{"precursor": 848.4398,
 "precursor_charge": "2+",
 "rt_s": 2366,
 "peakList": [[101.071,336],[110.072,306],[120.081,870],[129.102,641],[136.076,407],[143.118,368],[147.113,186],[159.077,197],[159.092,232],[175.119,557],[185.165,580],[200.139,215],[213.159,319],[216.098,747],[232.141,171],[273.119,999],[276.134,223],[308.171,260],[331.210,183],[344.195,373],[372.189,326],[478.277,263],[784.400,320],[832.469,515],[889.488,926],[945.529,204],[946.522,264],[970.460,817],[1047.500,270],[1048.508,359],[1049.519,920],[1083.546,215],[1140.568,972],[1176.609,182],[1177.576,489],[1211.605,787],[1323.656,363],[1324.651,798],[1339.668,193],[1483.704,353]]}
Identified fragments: Q immonium (101.071); F immonium (120.081); Y immonium (136.076); y1 (175.119); a2 (185.165); b2 (213.159); int(GSQ) (273.119); int(VGSQ) (372.189); y5 (784.400); y7 (970.460); y8 (1083.546); y9 (1140.568); y10 (1211.605); y11 (1339.668); y13 (1483.704)
What it could be:
1) LVGSQAGLGEYLFE(cam)R - 0.70
Measured neutral mass: 1694.865 Da

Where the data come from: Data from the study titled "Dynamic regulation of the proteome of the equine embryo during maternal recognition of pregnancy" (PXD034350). The material is from Equus caballus. Sample details: material: embryo (conceptus). Digested with trypsin. The instrument was Q Exactive HF, and the fragmentation method was HCD.